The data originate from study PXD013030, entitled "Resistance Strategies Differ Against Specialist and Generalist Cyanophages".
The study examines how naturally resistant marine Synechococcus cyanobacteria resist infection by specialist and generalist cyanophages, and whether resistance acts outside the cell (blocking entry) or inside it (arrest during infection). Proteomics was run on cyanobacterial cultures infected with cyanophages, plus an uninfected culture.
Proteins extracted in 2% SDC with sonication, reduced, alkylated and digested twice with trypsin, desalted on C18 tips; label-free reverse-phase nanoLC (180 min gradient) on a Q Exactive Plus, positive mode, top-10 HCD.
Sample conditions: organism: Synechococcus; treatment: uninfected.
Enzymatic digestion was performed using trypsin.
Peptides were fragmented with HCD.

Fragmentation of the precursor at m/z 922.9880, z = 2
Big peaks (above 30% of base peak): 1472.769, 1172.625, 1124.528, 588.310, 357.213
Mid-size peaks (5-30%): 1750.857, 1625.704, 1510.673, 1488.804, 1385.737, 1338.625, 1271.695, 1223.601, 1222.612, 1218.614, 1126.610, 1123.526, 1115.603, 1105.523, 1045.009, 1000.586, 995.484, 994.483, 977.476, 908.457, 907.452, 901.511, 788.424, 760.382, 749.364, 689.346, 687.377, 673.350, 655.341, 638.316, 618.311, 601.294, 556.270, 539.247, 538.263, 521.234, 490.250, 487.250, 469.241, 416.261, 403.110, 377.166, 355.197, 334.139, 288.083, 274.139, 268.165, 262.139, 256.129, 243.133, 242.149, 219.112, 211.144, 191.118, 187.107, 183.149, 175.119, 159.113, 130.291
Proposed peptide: SVSVSNVGS(+27.99)VLTVGDGIAR 0.90
Modifications: formylation on S9; Elemental formula: C77H133N23O29; Calculated monoisotopic mass: 1843.9640 Da; Precursor mass error: -1.4 ppm; Intensity explained: 46%; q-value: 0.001; Observed mass: 1843.961 Da
Peak labels:
| m/z | ion |
|---|---|
| 1172.63 | y(12)+ |
| 588.31 | y(6)+ |
| 1472.77 | y(15)+ |
| 788.42 | y(8)+ |
| 901.51 | y(9)+ |
| 256.13 | b(3)-H2O+ |
| 416.26 | y(4)+ |
| 187.11 | b(2)+ |
| 1271.70 | y(13)+ |
| 355.20 | b(4)-H2O+ |
| 1385.74 | y(14)+ |
| 159.11 | a(2)+ |
| 274.14 | b(3)+ |
| 673.35 | b(7)+ |
| 1115.60 | y(11)+ |
| 687.38 | y(7)+ |
| 175.12 | y(1)+ |
| 556.27 | b(6)-H2O+ |
| 1000.59 | y(10)+ |
| 655.34 | b(7)-H2O+ |
| 242.15 | internal-GIA |